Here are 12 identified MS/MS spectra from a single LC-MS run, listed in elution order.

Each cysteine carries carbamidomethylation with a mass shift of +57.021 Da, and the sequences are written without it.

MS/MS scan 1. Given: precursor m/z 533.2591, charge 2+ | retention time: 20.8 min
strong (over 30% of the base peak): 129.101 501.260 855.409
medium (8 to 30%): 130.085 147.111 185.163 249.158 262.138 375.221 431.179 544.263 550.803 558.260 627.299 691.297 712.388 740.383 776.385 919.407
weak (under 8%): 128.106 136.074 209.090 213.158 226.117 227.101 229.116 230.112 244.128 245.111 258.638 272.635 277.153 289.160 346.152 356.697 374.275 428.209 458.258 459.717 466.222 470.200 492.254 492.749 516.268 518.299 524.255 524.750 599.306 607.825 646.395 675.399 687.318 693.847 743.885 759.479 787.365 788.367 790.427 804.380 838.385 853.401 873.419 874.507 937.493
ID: RCNLM(+15.99)LDK
Confidence: almost certain
Close rivals: -
Mods: oxidation on M5
Error: -6.6 ppm
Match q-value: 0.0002
Organism: Flavobacterium johnsoniae
Labelled peaks:
* 129.10 = y1-H2O+
* 130.09 = y1-NH3+
* 147.11 = y1+
* 244.13 = y2-H2O+
* 245.11 = y2-NH3+
* 262.14 = y2+
* 272.64 = b4++
* 346.15 = b5++
* 375.22 = y3+
* 431.18 = b3+
* 458.26 = y4-CH4SO+
* 501.26 = precursor-CH4SO++
* 516.27 = a4+
* 524.26 = precursor-H2O++
* 524.75 = precursor-NH3++
* 544.26 = b4+
* 627.30 = b5-CH4SO+
* 691.30 = b5+
* 740.38 = b6-CH4SO+
* 776.39 = a6+
* 804.38 = b6+
* 855.41 = b7-CH4SO+
* 919.41 = b7+

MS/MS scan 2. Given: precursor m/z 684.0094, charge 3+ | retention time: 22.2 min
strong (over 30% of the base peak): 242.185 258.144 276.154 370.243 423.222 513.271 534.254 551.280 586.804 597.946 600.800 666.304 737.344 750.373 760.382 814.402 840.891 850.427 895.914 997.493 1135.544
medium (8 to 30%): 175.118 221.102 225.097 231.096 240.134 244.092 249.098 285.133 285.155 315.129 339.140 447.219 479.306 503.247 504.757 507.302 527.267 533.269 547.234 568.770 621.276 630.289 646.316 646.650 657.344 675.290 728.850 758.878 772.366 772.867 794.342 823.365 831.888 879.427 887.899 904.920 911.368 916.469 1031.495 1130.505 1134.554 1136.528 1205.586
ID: IKQHSHNAHFLADQFEK
Confidence: almost certain
Close rivals: -
Mods: none
Error: -5.7 ppm
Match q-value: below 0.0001
Organism: Flavobacterium johnsoniae
Labelled peaks:
* 225.10 = internal HS
* 242.19 = b2+
* 244.09 = internal DQ
* 258.14 = y2-H2O+
* 276.15 = y2+
* 285.13 = internal HF
* 315.13 = internal ADQ
* 339.14 = internal SHN
* 370.24 = b3+
* 423.22 = y3+
* 447.22 = internal FLAD
* 479.31 = a4+
* 507.30 = b4+
* 527.27 = b9++
* 533.27 = y4-H2O+
* 534.25 = y4-NH3+
* 551.28 = y4+
* 600.80 = b10++
* 646.32 = y16+++
* 646.65 = y16+++ M+1
* 657.34 = b11++
* 666.30 = y5+
* 728.85 = y12++
* 737.34 = y6+
* 750.37 = b13++
* 772.37 = y13++
* 772.87 = y13++ M+1
* 814.40 = b14++
* 831.89 = y14-H2O++
* 840.89 = y14++
* 850.43 = y7+
* 879.43 = b15-NH3++
* 895.91 = y15-H2O++
* 904.92 = y15++
* 916.47 = b8+
* 997.49 = y8+
* 1134.55 = y9+
* 1205.59 = y10+

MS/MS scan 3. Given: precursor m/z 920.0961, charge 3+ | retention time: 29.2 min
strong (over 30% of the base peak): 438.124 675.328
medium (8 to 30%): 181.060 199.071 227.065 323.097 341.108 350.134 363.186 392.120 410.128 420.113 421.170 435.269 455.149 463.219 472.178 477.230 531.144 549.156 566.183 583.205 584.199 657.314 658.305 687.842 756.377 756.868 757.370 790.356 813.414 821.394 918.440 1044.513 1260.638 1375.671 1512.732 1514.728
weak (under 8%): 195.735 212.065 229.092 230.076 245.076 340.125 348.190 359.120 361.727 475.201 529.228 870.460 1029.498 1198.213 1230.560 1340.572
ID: EDNNQADYAIIHNTLQKDPTNSEK
Confidence: highly likely
Close rivals: -
Mods: none
Error: -6.4 ppm
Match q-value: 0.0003
Organism: Flavobacterium johnsoniae
Labelled peaks:
* 227.07 = b2-H2O+
* 229.09 = internal NN
* 230.08 = internal DN
* 245.08 = b2+
* 341.11 = b3-H2O+
* 348.19 = internal YAI
* 350.13 = internal ADY
* 359.12 = b3+
* 363.19 = y3+
* 421.17 = internal ADYA
* 435.27 = internal AIIH
* 455.15 = b4-H2O+
* 463.22 = internal DYAI
* 472.18 = internal DNNQ
* 477.23 = y4+
* 583.21 = b5-H2O+
* 584.20 = b5-NH3+
* 657.31 = y6-H2O+
* 658.31 = y6-NH3+
* 675.33 = y6+
* 687.84 = y12++
* 756.38 = y13++
* 790.36 = y7+
* 918.44 = y8+
* 1260.64 = y11+

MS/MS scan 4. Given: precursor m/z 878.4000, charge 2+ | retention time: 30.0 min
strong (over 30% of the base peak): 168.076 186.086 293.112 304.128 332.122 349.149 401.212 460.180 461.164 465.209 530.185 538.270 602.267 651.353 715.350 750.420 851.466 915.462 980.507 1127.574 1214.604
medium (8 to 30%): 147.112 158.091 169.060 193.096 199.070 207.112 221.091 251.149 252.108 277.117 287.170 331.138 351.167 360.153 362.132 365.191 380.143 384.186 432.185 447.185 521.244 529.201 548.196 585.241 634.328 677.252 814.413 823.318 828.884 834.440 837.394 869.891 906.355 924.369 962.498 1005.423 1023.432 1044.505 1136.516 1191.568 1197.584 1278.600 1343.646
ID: QGYESFETVLHNGM(+15.99)K
Confidence: almost certain
Close rivals: -
Mods: oxidation on M14
Error: -4.5 ppm
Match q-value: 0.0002
Organism: Flavobacterium johnsoniae
Labelled peaks:
* 147.11 = y1+
* 158.09 = a2+
* 168.08 = b2-H2O+
* 169.06 = b2-NH3+
* 186.09 = b2+
* 193.10 = internal GY-CO
* 221.09 = internal GY
* 251.15 = internal LH
* 252.11 = internal HN
* 277.12 = y2-NH3+
* 287.17 = y3-CH4SO+
* 293.11 = internal YE
* 331.14 = b3-H2O+
* 332.12 = b3-NH3+
* 349.15 = b3+
* 351.17 = y3+
* 362.13 = internal YES-H2O
* 365.19 = internal LHN
* 380.14 = internal YES
* 401.21 = y4-CH4SO+
* 460.18 = b4-H2O+
* 461.16 = b4-NH3+
* 465.21 = y4+
* 538.27 = y5-CH4SO+
* 548.20 = b5-NH3+
* 585.24 = y5-NH3+
* 602.27 = y5+
* 651.35 = y6-CH4SO+
* 715.35 = y6+
* 750.42 = y7-CH4SO+
* 814.41 = y7+
* 823.32 = b7-H2O+
* 851.47 = y8-CH4SO+
* 869.89 = precursor-NH3++
* 915.46 = y8+
* 924.37 = b8-H2O+
* 980.51 = y9-CH4SO+
* 1023.43 = b9-H2O+
* 1044.51 = y9+
* 1127.57 = y10-CH4SO+
* 1136.52 = b10-H2O+
* 1191.57 = y10+
* 1214.60 = y11-CH4SO+
* 1278.60 = y11+
* 1343.65 = y12-CH4SO+

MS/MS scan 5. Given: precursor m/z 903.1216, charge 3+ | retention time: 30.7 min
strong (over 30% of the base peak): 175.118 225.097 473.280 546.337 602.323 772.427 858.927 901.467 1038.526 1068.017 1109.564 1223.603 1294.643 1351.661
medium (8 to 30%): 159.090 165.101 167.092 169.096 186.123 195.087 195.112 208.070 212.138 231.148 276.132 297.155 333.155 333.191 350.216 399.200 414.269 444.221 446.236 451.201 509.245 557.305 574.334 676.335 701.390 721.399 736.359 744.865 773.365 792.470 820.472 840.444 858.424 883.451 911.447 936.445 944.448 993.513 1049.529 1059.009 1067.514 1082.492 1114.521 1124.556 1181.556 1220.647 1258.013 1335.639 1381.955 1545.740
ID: KGFQIFVGDGLGHGANAHEAVEQAVR
Confidence: almost certain
Close rivals: -
Mods: none
Error: -7.3 ppm
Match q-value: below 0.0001
Organism: Flavobacterium johnsoniae
Labelled peaks:
* 167.09 = internal GH-CO
* 169.10 = b2-NH3+
* 175.12 = y1+
* 186.12 = b2+
* 195.09 = internal GH
* 276.13 = internal FQ
* 333.16 = internal GFQ
* 333.19 = b3+
* 444.22 = b4-NH3+
* 446.24 = internal GFQI
* 473.28 = y4+
* 546.34 = a5+
* 557.31 = b5-NH3+
* 574.33 = b5+
* 602.32 = y5+
* 676.34 = y13++
* 701.39 = y6+
* 721.40 = b6+
* 744.87 = y14++
* 772.43 = y7+
* 792.47 = a7+
* 820.47 = b7+
* 858.42 = y17++
* 858.93 = y17++ M+1
* 883.45 = y8-H2O+
* 901.47 = y8+
* 944.45 = y19++
* 1038.53 = y9+
* 1049.53 = b10+
* 1059.01 = y21-NH3++
* 1067.51 = y21++
* 1068.02 = y21++ M+1
* 1109.56 = y10+
* 1223.60 = y11+
* 1294.64 = y12+
* 1351.66 = y13+
* 1545.74 = y15+

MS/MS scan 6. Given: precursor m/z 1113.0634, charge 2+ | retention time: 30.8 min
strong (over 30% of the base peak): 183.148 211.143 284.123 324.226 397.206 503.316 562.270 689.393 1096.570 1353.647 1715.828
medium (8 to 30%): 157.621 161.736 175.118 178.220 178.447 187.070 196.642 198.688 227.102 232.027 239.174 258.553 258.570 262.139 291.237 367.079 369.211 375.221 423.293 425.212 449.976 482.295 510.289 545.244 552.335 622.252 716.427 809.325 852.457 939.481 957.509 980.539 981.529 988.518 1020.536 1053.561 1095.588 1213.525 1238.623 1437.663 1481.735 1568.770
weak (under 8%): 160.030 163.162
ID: GEPIIFSKDEEYTNVKLDK
Confidence: almost certain
Close rivals: -
Mods: none
Error: -6.3 ppm
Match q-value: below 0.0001
Organism: Flavobacterium johnsoniae
Labelled peaks:
* 187.07 = b2+
* 262.14 = y2+
* 284.12 = b3+
* 324.23 = internal PII
* 369.21 = a4+
* 375.22 = y3+
* 397.21 = b4+
* 482.30 = a5+
* 503.32 = y4+
* 510.29 = b5+
* 716.43 = y6+
* 980.54 = y8+
* 1238.62 = y10+
* 1353.65 = y11+
* 1481.74 = y12+
* 1568.77 = y13+
* 1715.83 = y14+

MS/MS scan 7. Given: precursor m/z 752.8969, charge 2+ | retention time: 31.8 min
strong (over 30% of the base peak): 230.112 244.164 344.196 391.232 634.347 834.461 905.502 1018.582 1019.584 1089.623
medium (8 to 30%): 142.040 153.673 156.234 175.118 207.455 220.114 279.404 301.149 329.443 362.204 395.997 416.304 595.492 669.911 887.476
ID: GETQALATVTLGTSR
Confidence: highly likely
Close rivals: -
Mods: none
Error: -6.7 ppm
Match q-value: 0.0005
Organism: Flavobacterium johnsoniae
Labelled peaks:
* 175.12 = y1+
* 301.15 = internal TQA
* 634.35 = y6+
* 834.46 = y8+
* 905.50 = y9+
* 1018.58 = y10+
* 1019.58 = y10+ M+1
* 1089.62 = y11+

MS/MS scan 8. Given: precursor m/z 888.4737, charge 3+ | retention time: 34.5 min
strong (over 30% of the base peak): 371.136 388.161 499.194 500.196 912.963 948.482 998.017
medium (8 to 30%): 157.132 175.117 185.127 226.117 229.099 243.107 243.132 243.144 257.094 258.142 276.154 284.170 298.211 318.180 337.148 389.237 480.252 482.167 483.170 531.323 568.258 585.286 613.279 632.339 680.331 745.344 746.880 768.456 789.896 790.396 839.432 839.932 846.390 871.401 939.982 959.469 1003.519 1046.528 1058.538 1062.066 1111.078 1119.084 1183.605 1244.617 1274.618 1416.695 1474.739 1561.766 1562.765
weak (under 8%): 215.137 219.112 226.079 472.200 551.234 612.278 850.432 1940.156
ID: ALLENKVAFVSGGGSGIGRAVAEAYAR
Confidence: almost certain
Close rivals: -
Mods: none
Error: -7.4 ppm
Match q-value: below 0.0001
Organism: Flavobacterium johnsoniae
Labelled peaks:
* 157.13 = a2+
* 175.12 = y1+
* 185.13 = b2+
* 258.14 = internal SGI
* 298.21 = b3+
* 318.18 = internal VAF
* 480.25 = y4+
* 680.33 = y6+
* 768.46 = b7+
* 789.90 = y17++
* 790.40 = y17++ M+1
* 839.43 = y18++
* 839.93 = y18++ M+1
* 850.43 = y8+
* 912.96 = y19++
* 948.48 = y20++
* 998.02 = y21++
* 1046.53 = y10-NH3+
* 1062.07 = y22++
* 1119.08 = y23++
* 1183.61 = y24++
* 1474.74 = y16-NH3+
* 1561.77 = y17-NH3+
* 1562.77 = y17-NH3+ M+1

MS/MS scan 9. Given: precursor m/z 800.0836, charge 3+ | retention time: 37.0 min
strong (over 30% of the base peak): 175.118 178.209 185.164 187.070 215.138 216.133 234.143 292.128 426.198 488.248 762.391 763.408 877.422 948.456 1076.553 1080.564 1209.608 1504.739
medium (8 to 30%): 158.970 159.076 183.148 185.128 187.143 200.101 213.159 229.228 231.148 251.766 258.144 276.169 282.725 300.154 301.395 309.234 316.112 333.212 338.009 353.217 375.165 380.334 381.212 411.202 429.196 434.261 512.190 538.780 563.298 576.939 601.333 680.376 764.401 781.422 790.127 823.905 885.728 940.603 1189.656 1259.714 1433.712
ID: KFAGYLTIADEIKADAQETVSK
Confidence: almost certain
Close rivals: -
Mods: none
Error: -5.7 ppm
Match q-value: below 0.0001
Organism: Flavobacterium johnsoniae
Labelled peaks:
* 159.08 = internal AD-CO
* 185.13 = internal IA
* 187.07 = internal AD
* 187.14 = internal LT-CO
* 200.10 = internal AQ
* 215.14 = internal LT
* 216.13 = y2-H2O+
* 234.14 = y2+
* 276.17 = b2+
* 292.13 = internal AGY
* 300.15 = internal IAD
* 316.11 = internal ADE
* 333.21 = y3+
* 429.20 = internal IADE
* 434.26 = y4+
* 538.78 = y10++
* 563.30 = y5+
* 680.38 = b6+
* 762.39 = y7+
* 763.41 = b7-H2O+
* 764.40 = b7-NH3+
* 781.42 = b7+
* 877.42 = y8+
* 948.46 = y9+
* 1076.55 = y10+
* 1080.56 = b10+
* 1209.61 = b11+
* 1433.71 = y13+
* 1504.74 = y14+

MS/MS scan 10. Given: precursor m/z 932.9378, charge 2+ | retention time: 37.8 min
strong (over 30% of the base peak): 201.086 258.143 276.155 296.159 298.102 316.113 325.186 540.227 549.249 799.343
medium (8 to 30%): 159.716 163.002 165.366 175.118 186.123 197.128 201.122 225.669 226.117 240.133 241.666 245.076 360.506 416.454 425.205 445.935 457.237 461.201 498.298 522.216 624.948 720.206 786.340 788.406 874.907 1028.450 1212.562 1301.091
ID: (-17.03)-QIAEDLGKLDSYSADEK
Confidence: highly likely
Close rivals: -
Mods: cyclisation to pyroglutamate on the N-terminus
Error: -6.8 ppm
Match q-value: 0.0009
Organism: Flavobacterium johnsoniae
Labelled peaks:
* 197.13 = a2+
* 258.14 = y2-H2O+
* 276.16 = y2+
* 296.16 = b3+
* 298.10 = internal AED-H2O
* 316.11 = internal AED
* 425.21 = b4+
* 522.22 = b5-H2O+
* 540.23 = b5+
* 549.25 = y5+
* 799.34 = y7+
* 1212.56 = y11+

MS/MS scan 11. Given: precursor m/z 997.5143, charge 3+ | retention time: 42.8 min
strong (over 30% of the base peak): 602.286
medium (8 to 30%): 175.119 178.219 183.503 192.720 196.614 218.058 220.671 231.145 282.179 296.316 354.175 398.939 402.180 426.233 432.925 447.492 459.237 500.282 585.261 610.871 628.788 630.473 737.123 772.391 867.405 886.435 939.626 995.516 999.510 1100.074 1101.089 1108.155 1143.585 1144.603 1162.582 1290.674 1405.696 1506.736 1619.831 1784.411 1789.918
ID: GVGCIAFSPLAQGLLTDKYLNGIPENSR
Confidence: highly likely
Close rivals: -
Mods: only the fixed ones
Error: -4.0 ppm
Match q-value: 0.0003
Organism: Flavobacterium johnsoniae
Labelled peaks:
* 175.12 = y1+
* 218.06 = internal GC
* 282.18 = internal PLA
* 402.18 = internal GCIA
* 585.26 = y5-NH3+
* 602.29 = y5+
* 772.39 = y7+
* 886.44 = y8+
* 999.51 = y9+
* 1100.07 = y20++
* 1143.59 = y21++
* 1162.58 = y10+
* 1290.67 = y11+
* 1405.70 = y12+
* 1506.74 = y13+
* 1619.83 = y14+
* 1789.92 = y16+

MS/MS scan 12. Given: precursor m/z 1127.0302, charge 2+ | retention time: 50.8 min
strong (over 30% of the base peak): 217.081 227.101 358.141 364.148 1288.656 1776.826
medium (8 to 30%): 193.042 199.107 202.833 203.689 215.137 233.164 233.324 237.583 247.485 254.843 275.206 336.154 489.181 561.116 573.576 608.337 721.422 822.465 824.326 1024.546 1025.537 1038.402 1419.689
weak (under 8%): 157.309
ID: TDFIPEMMYTAMTIFADKK
Confidence: almost certain
Close rivals: -
Mods: none
Error: -4.8 ppm
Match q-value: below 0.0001
Organism: Flavobacterium johnsoniae
Labelled peaks:
* 199.11 = internal PE-CO
* 215.14 = internal TI
* 217.08 = b2+
* 227.10 = internal PE
* 275.21 = y2+
* 336.15 = a3+
* 358.14 = internal PEM
* 364.15 = b3+
* 489.18 = internal PEMM
* 608.34 = y5+
* 721.42 = y6+
* 822.47 = y7+
* 1024.55 = y9+
* 1288.66 = y11+
* 1419.69 = y12+
* 1776.83 = y15+

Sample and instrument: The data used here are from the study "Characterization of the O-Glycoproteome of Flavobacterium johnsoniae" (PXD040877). The material is from Flavobacterium johnsoniae UW101. The proteins had been digested by trypsin. Acquisition instrument: Orbitrap Fusion Lumos.